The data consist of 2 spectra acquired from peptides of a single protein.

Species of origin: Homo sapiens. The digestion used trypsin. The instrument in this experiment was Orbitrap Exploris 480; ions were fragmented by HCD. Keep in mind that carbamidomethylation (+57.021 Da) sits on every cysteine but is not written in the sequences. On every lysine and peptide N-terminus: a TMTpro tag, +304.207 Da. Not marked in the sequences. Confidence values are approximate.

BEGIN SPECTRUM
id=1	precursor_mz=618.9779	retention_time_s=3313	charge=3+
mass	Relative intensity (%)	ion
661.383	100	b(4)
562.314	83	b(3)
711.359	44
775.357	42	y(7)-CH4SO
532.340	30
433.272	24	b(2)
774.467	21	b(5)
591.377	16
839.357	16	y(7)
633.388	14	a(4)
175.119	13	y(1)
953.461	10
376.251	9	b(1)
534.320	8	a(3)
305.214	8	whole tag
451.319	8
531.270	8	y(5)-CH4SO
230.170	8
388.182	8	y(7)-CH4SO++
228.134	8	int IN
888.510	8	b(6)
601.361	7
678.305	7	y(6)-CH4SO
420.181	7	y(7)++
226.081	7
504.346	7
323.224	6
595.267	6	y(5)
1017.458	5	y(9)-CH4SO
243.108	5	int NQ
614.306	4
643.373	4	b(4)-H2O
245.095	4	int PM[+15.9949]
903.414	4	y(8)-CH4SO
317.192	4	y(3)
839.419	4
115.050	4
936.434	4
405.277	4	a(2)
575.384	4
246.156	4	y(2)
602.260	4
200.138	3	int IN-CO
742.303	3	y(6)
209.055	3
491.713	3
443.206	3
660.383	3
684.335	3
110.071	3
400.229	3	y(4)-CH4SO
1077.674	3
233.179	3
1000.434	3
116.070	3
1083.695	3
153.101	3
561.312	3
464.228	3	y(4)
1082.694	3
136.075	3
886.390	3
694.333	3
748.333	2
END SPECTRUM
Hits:
- AGEVINQPM[+15.9949]MM[+15.9949]AAR, high, 90%

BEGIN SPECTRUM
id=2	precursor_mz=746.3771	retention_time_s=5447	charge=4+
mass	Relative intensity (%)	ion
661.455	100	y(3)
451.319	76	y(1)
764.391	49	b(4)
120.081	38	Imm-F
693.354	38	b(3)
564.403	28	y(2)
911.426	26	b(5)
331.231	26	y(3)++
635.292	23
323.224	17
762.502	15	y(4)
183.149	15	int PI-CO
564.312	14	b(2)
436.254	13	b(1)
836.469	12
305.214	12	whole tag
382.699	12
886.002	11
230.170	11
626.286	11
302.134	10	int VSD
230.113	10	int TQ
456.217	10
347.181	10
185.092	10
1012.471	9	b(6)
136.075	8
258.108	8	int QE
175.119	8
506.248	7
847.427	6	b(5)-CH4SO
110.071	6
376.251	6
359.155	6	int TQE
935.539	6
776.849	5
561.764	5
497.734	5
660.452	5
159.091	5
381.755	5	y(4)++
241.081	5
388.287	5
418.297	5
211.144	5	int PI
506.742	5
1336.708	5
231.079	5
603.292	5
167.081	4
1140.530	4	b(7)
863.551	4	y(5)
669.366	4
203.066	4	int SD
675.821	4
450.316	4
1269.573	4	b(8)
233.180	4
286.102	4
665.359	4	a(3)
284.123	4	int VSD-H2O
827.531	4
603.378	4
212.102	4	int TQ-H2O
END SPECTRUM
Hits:
- MQEAM[+15.9949]TQEVSDVFSDTTTPIK, very high, 99%

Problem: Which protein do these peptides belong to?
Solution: Vinculin (VCL, P18206).

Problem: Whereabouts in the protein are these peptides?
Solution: MQEAMTQEVSDVFSDTTTPIK (587-607), AGEVINQPMMMAAR (890-903).

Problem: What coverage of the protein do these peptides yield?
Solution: Residues covered: 35; residues in the protein: 1134; coverage: 3%.